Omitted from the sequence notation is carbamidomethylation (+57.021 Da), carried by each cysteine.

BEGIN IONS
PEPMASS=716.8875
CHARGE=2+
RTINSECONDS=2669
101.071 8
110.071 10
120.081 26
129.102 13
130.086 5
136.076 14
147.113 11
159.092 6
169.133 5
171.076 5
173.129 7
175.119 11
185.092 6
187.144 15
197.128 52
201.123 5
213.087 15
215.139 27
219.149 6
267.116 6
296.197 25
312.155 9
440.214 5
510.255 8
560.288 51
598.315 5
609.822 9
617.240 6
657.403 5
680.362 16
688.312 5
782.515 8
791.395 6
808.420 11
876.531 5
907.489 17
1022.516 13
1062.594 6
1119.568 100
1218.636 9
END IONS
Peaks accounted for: 147.113 y1 +K, 510.255 y4 +SFE, 680.362 y6 +GL, 808.420 y7 +Q, 907.489 y8 +V, 1022.516 y9 +D, 1119.568 y10 +P, 560.288 y10^2, 1218.636 y11 +V, 609.822 y11^2, 215.139 b2 +IT, 129.102 y1-H2O, 130.086 y1-NH3, 791.395 y7-NH3, 197.128 b2-H2O, 296.197 b3-H2O, 187.144 a2, 173.129 internal TV-CO, 185.092 internal PD-CO, 201.123 internal TV, 213.087 internal PD, 312.155 internal VPD, 440.214 internal PDVQ, 101.071 imm Q, 120.081 imm F
Proposed peptide: ITVPDVQGLSFEK
Match confidence: near certain
Mods: none
Calculated mass: 1431.7609 Da
Mass error: -0.3 ppm
Intensity explained: 82%
Precursor neutral mass: 1431.760 Da
Stretches of unproven order: I1-T2, G8-L9, S10-E12

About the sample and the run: Protease: trypsin. Instrument and fragmentation method: Orbitrap Exploris 480, HCD.